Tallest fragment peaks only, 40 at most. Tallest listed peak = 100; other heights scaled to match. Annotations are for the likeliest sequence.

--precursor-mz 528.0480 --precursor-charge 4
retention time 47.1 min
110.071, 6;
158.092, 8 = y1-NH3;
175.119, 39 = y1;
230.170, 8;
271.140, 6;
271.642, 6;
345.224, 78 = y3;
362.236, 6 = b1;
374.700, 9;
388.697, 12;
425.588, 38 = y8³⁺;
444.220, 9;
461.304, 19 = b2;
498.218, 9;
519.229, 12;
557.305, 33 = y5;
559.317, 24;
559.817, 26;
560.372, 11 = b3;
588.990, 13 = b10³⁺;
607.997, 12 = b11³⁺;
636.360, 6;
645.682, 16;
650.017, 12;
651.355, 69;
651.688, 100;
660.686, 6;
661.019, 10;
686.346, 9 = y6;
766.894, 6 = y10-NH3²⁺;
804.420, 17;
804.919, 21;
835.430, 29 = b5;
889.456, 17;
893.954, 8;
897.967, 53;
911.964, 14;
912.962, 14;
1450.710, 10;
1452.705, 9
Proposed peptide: (tmtpro)-GVVC(cam)DK(tmtpro)REPDGIR - confident, 99%
Modifications: a TMTpro tag on the N-terminus, carbamidomethylation on C4 and a TMTpro tag on K6
Elemental formula: C77[13C]14H155N23[15N]4O27S
Mass error: -1.4 ppm
Intensity explained: 37%
Backbone bonds with an ion: 9 of 12
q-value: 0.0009
Protein: Kynureninase (Kynu, Q9CXF0)
Residues: 422-434
Taxon: Mus musculus
Observed mass: 2108.163 Da
Stretches of unproven order: C4-D5, K6-R7, P9-D10

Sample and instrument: The study covers Acyrthosiphon pisum and Mus musculus. Recorded for this sample: material: tissue membrane protein fraction (pooled TMT mix of six tissues); tmt channels: kidney, heart, brain, liver, brown adipose tissue, white adipose tissue (2 replicates each), tissue mixture; extract: SDC-ACE enriched de-palmitoylated peptides; method: TMTpro labelling, high pH RP fractionation, Orbitrap Exploris 480, HCD; fraction: high pH fraction 04. The digest was prepared with trypsin. The experiment used HCD for fragmentation.